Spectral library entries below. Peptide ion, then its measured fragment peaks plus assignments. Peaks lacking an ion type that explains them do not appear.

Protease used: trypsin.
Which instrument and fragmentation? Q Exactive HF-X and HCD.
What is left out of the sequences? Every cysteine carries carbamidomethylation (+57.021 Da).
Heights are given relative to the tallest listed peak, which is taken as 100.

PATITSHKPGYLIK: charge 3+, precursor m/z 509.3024
110.07[30] [Imm-H]
129.10[52] [y1-H2O]
130.09[33] [y1-NH3]
136.08[10] [Imm-Y]
141.10[92] [a2]
147.11[45] [y1]
155.08[6] [internal PG]
169.10[64] [b2]
173.09[7] [internal AT]
187.15[32] [y3++]
215.14[14] [internal TI]
225.10[8] [internal SH]
252.14[11] [b3-H2O]
260.20[21] [y2]
266.16[21] [internal HK]
270.15[26] [b3]
318.15[26] [internal PGY]
326.15[6] [internal TSH]
345.72[8] [y6++]
353.20[9] [internal SHK]
365.22[6] [b4-H2O]
373.29[7] [y3]
409.74[7] [b8-H2O++]
418.74[8] [b8++]
431.23[37] [internal PGYL]
454.25[16] [internal TSHK]
478.30[7] [y8++]
503.30[8] [p-H2O+++]
521.81[6] [y9++]
544.32[17] [internal PGYLI]
572.34[18] [y10++]
628.88[10] [y11++]
633.85[7] [b12++]
670.40[5] [y12-H2O++]
679.40[31] [y12++]
690.43[100] [y6]
705.92[8] [y13-H2O++]
714.92[35] [y13++]
818.53[18] [y7]
955.59[7] [y8]
1042.62[6] [y9]
1143.67[9] [y10]
Certainty: 0.99

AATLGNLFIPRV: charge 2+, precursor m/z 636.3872
115.09[9] [a2]
120.08[26] [Imm-F]
143.08[17] [b2]
143.12[7] [internal LG-CO]
171.12[6] [internal LG]
173.09[4] [internal AT]
187.15[22] [internal TL-CO]
197.13[9] [internal TL-H2O]
215.14[10] [internal TL]
226.12[33] [b3-H2O]
244.13[41] [b3]
254.16[5] [internal PR]
274.19[3] [y2]
285.16[9] [internal LGN]
339.21[10] [b4-H2O]
354.22[12] [y3-NH3]
371.24[78] [y3]
396.23[4] [b5-H2O]
432.23[3] [internal GNLF]
484.33[32] [y4]
500.29[3] [a6]
510.27[3] [b6-H2O]
511.26[6] [b6-NH3]
528.29[4] [b6]
556.34[3] [y10-H2O++]
623.36[3] [b7-H2O]
624.34[5] [b7-NH3]
631.40[67] [y5]
641.38[7] [b7]
744.49[25] [y6]
771.41[4] [b8-NH3]
858.53[28] [y7]
898.53[6] [y8-NH3]
915.55[100] [y8]
1028.64[20] [y9]
1129.69[9] [y10]
Certainty: 0.99

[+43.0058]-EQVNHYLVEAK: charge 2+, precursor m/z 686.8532
101.07[22] [Imm-Q]
102.06[23] [Imm-E]
110.07[31] [Imm-H]
129.10[65] [y1-H2O]
130.09[29] [y1-NH3]
136.08[29] [Imm-Y]
145.06[9] [a1]
147.11[54] [y1]
173.06[29] [b1]
200.14[17] [y2-H2O]
201.13[15] [y2-NH3]
218.15[100] [y2]
301.12[50] [b2]
329.19[31] [y3-H2O]
347.20[24] [y3]
400.19[12] [b3]
446.27[20] [y4]
559.36[18] [y5]
591.82[13] [y10-H2O++]
592.32[21] [y10-NH3++]
651.29[18] [b5]
677.85[8] [p-H2O++]
678.35[25] [p-NH3++]
678.85[26] [p-NH3++ isotope]
722.42[19] [y6]
814.36[19] [b6]
859.47[19] [y7]
927.45[27] [b7]
973.52[29] [y8]
1026.52[18] [b8]
1072.59[12] [y9]
1155.56[19] [b9]
Certainty: 0.90